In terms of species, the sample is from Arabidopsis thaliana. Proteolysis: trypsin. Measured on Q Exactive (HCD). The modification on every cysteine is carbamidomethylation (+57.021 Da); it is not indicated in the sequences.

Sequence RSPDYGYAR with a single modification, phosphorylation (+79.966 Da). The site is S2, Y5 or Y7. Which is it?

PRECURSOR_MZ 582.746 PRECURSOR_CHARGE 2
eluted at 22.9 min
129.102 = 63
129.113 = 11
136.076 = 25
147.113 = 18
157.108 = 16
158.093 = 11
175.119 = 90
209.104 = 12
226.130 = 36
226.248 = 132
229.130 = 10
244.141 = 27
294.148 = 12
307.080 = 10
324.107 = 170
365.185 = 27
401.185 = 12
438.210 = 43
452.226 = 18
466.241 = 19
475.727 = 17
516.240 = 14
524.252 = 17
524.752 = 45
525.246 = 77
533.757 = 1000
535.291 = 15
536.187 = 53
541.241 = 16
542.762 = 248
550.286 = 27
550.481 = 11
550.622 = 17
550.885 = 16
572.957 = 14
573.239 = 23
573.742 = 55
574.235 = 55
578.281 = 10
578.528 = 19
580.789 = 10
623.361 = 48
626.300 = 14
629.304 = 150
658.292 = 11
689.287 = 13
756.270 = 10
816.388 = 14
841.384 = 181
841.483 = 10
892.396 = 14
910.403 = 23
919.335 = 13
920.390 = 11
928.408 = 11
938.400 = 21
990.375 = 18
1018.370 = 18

Localized to S2: RS[+79.9663]PDYGYAR. Putting the modification on S2 matches b2 at 324.107, y5 at 629.304 and y7 at 841.384; putting it on Y5 does not. The ions b2 at 324.107, y5 at 629.304 and y7 at 841.384 fit S2 and not Y7.

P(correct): 0.99
Interpreted peaks: 129.113 a1 | 136.076 immonium Y | 157.108 y1-H2O | 158.093 y1-NH3 | 175.119 y1 | 226.130 b2-H3PO4 | 229.130 y2-NH3 | 307.080 b2-NH3 | 324.107 b2 | 438.210 b4-H3PO4 | 466.241 y4 | 533.757 precursor-H3PO4++ | 536.187 b4 | 573.742 precursor-H2O++ | 574.235 precursor-NH3++ | 629.304 y5 | 658.292 b6-H3PO4 | 756.270 b6 | 841.384 y7 | 892.396 b8-H3PO4 | 910.403 y8-H3PO4 | 919.335 b7 | 990.375 b8